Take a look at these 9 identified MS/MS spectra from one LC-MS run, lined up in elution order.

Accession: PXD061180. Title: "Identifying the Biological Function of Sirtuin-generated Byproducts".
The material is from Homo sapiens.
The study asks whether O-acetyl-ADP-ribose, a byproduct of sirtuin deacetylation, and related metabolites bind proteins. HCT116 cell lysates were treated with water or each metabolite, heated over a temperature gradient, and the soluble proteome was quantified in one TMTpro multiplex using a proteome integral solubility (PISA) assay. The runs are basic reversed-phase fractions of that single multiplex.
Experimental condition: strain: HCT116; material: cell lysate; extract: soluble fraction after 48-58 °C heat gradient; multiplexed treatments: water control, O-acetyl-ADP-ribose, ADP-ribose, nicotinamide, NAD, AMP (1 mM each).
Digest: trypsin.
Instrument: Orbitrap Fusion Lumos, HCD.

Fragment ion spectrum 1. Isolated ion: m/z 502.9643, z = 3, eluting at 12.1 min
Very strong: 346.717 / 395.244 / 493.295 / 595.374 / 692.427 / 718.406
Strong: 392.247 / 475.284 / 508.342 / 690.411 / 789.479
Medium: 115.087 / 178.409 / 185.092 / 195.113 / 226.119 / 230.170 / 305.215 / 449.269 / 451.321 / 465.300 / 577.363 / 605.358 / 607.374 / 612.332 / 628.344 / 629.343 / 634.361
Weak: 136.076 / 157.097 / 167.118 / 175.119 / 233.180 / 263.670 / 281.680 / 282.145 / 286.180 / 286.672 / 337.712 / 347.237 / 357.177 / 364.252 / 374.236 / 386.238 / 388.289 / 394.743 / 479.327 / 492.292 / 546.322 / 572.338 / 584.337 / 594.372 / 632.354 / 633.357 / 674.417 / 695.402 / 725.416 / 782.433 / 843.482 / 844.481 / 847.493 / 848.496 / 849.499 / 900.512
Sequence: [TMTpro]-STPQPPSGK[TMTpro] - 99%
PTMs: a TMTpro tag on the N-terminus and a TMTpro tag on K9; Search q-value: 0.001; Neutral mass: 1505.871 Da; Order not fixed by the main ion series: P3-Q4
Peak identities:
157.097: internal PS-CO
167.118: internal PP-CO
185.092: internal PS
195.113: internal PP
226.119: internal PQ
282.145: internal PPS
305.215: tag ion
337.712: y4-H2O(2+)
346.717: y4(2+)
364.252: a1
386.238: y5-H2O(2+)
392.247: b1
395.244: y5(2+)
451.321: y1
465.300: a2
475.284: b2-H2O
493.295: b2
508.342: y2
572.338: b3-H2O
577.363: y3-H2O
595.374: y3
674.417: y4-H2O
690.411: a4
692.427: y4
718.406: b4
789.479: y5
900.512: y6-NH3

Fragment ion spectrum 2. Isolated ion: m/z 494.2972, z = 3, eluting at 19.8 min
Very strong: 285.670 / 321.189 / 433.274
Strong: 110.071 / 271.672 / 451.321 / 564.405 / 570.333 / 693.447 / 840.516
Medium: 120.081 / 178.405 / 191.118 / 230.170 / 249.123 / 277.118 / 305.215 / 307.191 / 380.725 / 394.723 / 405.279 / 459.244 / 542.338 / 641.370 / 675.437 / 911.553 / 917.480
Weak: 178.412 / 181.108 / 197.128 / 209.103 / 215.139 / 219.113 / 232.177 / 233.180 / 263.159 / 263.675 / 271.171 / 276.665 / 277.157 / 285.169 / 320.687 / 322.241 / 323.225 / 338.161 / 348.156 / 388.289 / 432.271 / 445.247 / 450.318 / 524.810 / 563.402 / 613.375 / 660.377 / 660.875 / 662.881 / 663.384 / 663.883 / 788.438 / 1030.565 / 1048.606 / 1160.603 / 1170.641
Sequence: [TMTpro]-QHAFELK[TMTpro] - 99%
PTMs: a TMTpro tag on the N-terminus and a TMTpro tag on K7; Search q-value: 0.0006; Neutral mass: 1479.870 Da; Order not fixed by the main ion series: none
Peak identities:
110.071: imm. H
120.081: imm. F
181.108: internal HA-CO
191.118: internal AF-CO
209.103: internal HA
219.113: internal AF
249.123: internal FE-CO
276.665: b2-H2O(2+)
277.118: internal FE
277.157: b2-NH3(2+)
285.670: b2(2+)
305.215: tag ion
321.189: b3(2+)
348.156: internal AFE
394.723: b4(2+)
405.279: a1
433.274: b1
451.321: y1
459.244: b5(2+)
524.810: y6(2+)
542.338: a2
564.405: y2
570.333: b2
613.375: a3
641.370: b3
675.437: y3-H2O
693.447: y3
788.438: b4
840.516: y4
911.553: y5
917.480: b5
1030.565: b6
1048.606: y6

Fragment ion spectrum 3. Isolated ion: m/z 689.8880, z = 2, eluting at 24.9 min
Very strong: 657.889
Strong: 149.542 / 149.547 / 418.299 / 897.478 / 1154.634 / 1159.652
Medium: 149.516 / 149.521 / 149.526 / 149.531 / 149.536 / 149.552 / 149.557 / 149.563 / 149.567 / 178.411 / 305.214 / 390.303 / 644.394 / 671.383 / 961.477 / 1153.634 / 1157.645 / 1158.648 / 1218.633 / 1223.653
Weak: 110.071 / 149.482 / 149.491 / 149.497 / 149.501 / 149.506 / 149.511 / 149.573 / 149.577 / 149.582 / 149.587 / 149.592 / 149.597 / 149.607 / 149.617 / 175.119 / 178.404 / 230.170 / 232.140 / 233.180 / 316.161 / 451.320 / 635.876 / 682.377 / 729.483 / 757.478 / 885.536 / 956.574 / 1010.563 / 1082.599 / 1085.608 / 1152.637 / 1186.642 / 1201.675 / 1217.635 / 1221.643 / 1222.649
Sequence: [TMTpro]-IPEIQATM[Oxidation]R - 90%
PTMs: a TMTpro tag on the N-terminus and oxidation on M8; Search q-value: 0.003; Neutral mass: 1377.761 Da; Order not fixed by the main ion series: P2-E3, T7-M8
Peak identities:
175.119: y1
305.214: tag ion
390.303: a1
418.299: b1
644.394: b3
657.889: parent-CH4SO(2+)
671.383: y6-CH4SO
729.483: a4
757.478: b4
885.536: b5
897.478: y8-CH4SO
956.574: b6
961.477: y8
1186.642: b8-H2O

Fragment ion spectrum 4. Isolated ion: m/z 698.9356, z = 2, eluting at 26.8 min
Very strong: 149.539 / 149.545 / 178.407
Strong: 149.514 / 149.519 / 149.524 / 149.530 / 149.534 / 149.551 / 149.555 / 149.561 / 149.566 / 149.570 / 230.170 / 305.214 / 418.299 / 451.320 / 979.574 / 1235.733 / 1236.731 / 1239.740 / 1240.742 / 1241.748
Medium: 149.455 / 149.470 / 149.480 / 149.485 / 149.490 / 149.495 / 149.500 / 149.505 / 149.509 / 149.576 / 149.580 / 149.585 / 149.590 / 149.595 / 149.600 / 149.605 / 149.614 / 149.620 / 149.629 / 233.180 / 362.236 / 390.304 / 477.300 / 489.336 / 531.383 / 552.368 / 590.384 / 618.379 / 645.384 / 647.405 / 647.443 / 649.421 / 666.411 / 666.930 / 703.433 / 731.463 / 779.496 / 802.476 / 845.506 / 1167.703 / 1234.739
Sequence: [TMTpro]-IAELNTK[TMTpro] - 90%
PTMs: a TMTpro tag on the N-terminus and a TMTpro tag on K7; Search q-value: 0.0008; Neutral mass: 1395.857 Da; Order not fixed by the main ion series: none
Peak identities:
305.214: tag ion
390.304: a1
418.299: b1
451.320: y1
489.336: b2
552.368: y2
590.384: a3
618.379: b3
666.411: y3
731.463: b4
779.496: y4
845.506: b5
979.574: y6

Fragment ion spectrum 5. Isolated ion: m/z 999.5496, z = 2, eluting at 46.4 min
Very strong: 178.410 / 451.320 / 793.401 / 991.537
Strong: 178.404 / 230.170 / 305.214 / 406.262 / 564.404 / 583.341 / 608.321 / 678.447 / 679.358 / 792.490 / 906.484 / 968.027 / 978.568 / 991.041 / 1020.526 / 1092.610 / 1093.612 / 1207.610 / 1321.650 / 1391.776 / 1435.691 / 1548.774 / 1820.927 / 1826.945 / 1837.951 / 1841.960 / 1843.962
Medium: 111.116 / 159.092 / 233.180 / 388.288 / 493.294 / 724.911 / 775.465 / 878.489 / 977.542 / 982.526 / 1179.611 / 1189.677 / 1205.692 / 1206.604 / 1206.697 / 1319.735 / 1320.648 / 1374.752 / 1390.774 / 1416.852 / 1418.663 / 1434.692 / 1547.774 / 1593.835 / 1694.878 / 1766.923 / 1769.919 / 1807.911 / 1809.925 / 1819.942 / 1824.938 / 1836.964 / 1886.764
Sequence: [TMTpro]-TSDANINWNNLK[TMTpro] - 99%
PTMs: a TMTpro tag on the N-terminus and a TMTpro tag on K12; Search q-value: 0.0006; Neutral mass: 1997.085 Da; Order not fixed by the main ion series: none
Peak identities:
159.092: imm. W
305.214: tag ion
406.262: b1
451.320: y1
493.294: b2
564.404: y2
608.321: b3
678.447: y3
679.358: b4
775.465: y4-NH3
792.490: y4
793.401: b5
878.489: a6
906.484: b6
978.568: y5
991.041: parent-NH3(2+)
1020.526: b7
1092.610: y6
1093.612: y6 13C
1205.692: y7
1206.604: b8
1319.735: y8
1320.648: b9
1390.774: y9
1434.692: b10
1547.774: b11

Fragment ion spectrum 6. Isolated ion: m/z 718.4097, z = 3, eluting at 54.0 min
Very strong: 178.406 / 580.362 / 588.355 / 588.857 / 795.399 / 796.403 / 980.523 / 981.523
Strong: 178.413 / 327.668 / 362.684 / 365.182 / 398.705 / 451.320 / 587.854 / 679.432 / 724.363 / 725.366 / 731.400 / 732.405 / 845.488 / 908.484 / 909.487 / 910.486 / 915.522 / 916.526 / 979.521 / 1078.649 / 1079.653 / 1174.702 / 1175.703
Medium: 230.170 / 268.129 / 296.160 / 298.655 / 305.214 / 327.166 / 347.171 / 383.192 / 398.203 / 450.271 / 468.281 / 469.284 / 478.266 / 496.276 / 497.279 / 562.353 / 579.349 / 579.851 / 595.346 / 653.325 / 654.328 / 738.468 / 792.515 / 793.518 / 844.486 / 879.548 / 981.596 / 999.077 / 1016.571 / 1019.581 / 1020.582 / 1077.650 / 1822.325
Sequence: [TMTpro]-SM[Oxidation]GGAAIAPPTSLVEK[TMTpro] - 99%
PTMs: a TMTpro tag on the N-terminus, oxidation on M2 and a TMTpro tag on K16; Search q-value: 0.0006; Neutral mass: 2152.207 Da; Order not fixed by the main ion series: S1-G4, P10-T11
Peak identities:
296.160: internal PPT
305.214: tag ion
383.192: internal PPTS
451.320: y1
496.276: internal PPTSL
562.353: y2-H2O
580.362: y2
587.854: y8(2+)
595.346: internal PPTSLV
653.325: b4
679.432: y3
724.363: b5
731.400: b6-CH4SO
792.515: y4
795.399: b6
844.486: b7-CH4SO
879.548: y5
908.484: b7
915.522: b8-CH4SO
979.521: b8
1077.650: y7
1174.702: y8

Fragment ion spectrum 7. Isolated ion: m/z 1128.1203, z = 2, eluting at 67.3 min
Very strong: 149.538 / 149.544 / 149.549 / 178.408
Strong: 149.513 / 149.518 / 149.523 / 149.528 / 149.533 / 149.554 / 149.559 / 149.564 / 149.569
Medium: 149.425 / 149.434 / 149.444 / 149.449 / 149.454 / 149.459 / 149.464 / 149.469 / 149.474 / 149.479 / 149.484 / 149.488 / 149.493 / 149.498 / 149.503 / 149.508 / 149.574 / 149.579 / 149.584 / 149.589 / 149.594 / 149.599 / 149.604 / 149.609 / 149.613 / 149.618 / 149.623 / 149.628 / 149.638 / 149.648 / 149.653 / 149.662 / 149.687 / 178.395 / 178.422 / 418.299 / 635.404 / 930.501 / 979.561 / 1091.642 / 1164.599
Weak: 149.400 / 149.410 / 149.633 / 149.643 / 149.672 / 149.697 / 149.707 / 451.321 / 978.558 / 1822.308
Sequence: [TMTpro]-LSSPAAFLPAC[Carbamidomethyl]NSPSK[TMTpro] - 90%
PTMs: a TMTpro tag on the N-terminus, carbamidomethylation on C11 and a TMTpro tag on K16; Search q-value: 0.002; Neutral mass: 2254.226 Da; Order not fixed by the main ion series: S2-F7, P9-S13, P14-S15
Peak identities:
418.299: b1
451.321: y1
635.404: y3
978.558: b7
979.561: b7 13C
1091.642: b8
1164.599: y8

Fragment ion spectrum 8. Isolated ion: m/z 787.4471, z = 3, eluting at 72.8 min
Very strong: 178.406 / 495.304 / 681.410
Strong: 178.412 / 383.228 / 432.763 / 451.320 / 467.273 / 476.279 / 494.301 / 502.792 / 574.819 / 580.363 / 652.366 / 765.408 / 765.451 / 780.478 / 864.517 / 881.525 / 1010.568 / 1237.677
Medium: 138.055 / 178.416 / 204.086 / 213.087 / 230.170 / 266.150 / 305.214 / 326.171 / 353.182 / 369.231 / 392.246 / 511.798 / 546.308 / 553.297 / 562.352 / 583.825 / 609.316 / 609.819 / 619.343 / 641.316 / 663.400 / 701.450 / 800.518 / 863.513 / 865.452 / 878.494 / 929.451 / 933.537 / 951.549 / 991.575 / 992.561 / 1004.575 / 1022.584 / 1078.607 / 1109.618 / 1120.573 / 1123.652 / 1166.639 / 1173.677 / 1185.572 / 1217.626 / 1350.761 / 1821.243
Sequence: [TMTpro]-TM[Oxidation]VIVSASGAIETVTEK[TMTpro] - 99%
PTMs: a TMTpro tag on the N-terminus, oxidation on M2 and a TMTpro tag on K17; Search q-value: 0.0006; Neutral mass: 2359.319 Da; Order not fixed by the main ion series: T1-M2
Peak identities:
305.214: tag ion
451.320: y1
553.297: b2
562.352: y2-H2O
580.363: y2
652.366: b3
663.400: y3-H2O
681.410: y3
701.450: b4-CH4SO
765.451: b4
780.478: y4
800.518: b5-CH4SO
863.513: y5-H2O
864.517: b5
881.525: y5
933.537: b6-H2O
951.549: b6
992.561: y6-H2O
1004.575: b7-H2O
1010.568: y6
1022.584: b7
1109.618: b8
1123.652: y7
1166.639: b9
1173.677: b10-CH4SO
1237.677: b10
1350.761: b11

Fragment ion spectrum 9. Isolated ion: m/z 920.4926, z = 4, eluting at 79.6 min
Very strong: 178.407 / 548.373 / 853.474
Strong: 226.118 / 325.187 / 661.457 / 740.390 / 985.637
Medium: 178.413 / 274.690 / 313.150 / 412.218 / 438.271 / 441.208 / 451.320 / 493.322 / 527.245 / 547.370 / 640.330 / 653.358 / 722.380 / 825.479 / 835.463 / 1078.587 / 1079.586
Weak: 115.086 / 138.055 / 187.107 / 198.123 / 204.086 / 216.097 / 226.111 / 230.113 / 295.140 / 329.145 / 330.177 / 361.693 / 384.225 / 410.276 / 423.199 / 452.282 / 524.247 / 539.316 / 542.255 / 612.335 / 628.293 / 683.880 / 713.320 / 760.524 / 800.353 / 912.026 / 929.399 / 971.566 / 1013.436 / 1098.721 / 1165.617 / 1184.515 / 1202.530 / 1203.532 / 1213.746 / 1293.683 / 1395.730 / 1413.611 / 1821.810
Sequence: [TMTpro]-FSNSIPQSQTGNSETATPTNVDLPQVIPK[TMTpro] - 99%
PTMs: a TMTpro tag on the N-terminus and a TMTpro tag on K29; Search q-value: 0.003; Neutral mass: 3677.941 Da; Order not fixed by the main ion series: P6-Q7, T10-V21, P24-Q25
Peak identities:
198.123: internal PQ-CO
216.097: internal QS
226.118: internal PQ
230.113: internal QT
274.690: y2(2+)
295.140: internal PQS-H2O
313.150: internal PQS
325.187: internal PQV
329.145: internal NVD
412.218: internal NSIP
438.271: internal LPQV
441.208: internal PQSQ
451.320: y1
452.282: b1
493.322: y6(2+)
527.245: internal PTNVD
539.316: b2
542.255: internal PQSQT
548.373: y2
640.330: internal PTNVDL
653.358: b3
661.457: y3
722.380: b4-H2O
740.390: b4
760.524: y4
825.479: a5
835.463: b5-H2O
853.474: b5
985.637: y6
1078.587: b7
1079.586: b7 13C
1098.721: y7
1165.617: b8
1213.746: y8
1293.683: b9